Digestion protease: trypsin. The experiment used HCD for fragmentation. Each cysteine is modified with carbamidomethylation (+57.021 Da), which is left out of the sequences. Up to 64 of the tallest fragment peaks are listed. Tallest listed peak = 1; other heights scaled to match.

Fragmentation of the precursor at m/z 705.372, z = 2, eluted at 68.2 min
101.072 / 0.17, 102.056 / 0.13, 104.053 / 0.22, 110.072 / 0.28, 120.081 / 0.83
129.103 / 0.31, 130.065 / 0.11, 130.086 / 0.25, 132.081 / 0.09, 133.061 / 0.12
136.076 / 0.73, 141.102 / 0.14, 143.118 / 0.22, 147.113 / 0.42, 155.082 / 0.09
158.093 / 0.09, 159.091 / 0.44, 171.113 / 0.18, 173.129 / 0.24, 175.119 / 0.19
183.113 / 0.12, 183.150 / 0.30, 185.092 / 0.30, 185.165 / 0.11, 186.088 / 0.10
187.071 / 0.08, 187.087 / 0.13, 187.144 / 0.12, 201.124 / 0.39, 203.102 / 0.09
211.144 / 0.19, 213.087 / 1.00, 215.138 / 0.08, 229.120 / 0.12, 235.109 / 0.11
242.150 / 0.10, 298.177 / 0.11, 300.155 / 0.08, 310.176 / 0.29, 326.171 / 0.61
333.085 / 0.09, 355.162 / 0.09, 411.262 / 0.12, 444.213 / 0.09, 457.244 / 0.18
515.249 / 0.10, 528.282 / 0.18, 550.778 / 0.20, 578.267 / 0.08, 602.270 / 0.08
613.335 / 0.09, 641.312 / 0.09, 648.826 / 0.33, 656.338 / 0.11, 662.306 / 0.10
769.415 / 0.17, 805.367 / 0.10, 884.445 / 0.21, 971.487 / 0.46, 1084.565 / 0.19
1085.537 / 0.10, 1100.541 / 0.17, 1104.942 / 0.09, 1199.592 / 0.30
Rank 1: LPDISDLQAFYK
Confidence: 0.99
Formula: C66H100N14O20; Explained intensity: 65%; Bond coverage: 11 of 11; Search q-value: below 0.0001; Measured neutral mass: 1408.729 Da; Residues whose order the peaks leave open: none
Fragment matches:
147.113,y1
310.176,y2
457.244,y3
528.282,y4
656.338,y5
769.415,y6
884.445,y7
971.487,y8
1084.565,y9
1199.592,y10
648.826,y11++
211.144,b2
326.171,b3
641.312,b6
129.103,y1-H2O
130.086,y1-NH3
183.150,a2
298.177,a3
173.129,internal IS-CO
183.113,internal IS-H2O
185.092,internal PD-CO
201.124,internal IS
213.087,internal PD
229.120,internal DI
242.150,internal LQ
101.072,immonium Q
120.081,immonium F
136.076,immonium Y